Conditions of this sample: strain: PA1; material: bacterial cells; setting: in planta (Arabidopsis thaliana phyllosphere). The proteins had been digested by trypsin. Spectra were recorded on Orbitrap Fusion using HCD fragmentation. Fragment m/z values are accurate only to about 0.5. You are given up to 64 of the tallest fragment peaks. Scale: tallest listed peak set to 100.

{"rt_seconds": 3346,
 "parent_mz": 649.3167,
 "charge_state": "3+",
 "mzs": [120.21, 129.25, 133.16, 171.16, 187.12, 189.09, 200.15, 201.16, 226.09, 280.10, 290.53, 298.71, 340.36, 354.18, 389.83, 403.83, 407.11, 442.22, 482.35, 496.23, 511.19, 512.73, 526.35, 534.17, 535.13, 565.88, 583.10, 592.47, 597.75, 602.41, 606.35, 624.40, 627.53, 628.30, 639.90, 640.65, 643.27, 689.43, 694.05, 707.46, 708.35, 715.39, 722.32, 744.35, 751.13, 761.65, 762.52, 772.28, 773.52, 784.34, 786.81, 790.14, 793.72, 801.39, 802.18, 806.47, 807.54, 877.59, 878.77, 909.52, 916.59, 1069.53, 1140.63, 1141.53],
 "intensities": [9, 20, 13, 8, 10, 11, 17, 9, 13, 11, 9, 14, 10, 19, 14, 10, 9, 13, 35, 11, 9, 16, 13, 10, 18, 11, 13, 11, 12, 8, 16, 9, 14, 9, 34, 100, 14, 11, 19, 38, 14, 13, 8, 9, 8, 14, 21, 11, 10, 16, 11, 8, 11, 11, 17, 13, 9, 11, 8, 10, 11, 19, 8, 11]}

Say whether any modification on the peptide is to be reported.
Yes, modified as follows: carbamidomethylation on C9.

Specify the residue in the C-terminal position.
Arginine [R].

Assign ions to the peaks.
762.52  y6
909.52  y7
1069.53  y8
1140.63  y9
482.35  b4
290.53  b5(2+)
707.46  b6
806.47  b7
403.83  b7(2+)
877.59  b8
689.43  b6-18
129.25  a1
744.35  b13(2+) or y6-18
120.21  immonium F
708.35  b6+i
807.54  b7+i

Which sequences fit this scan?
{"RPDLPQVAC(cam)FDTSFHR": "high"}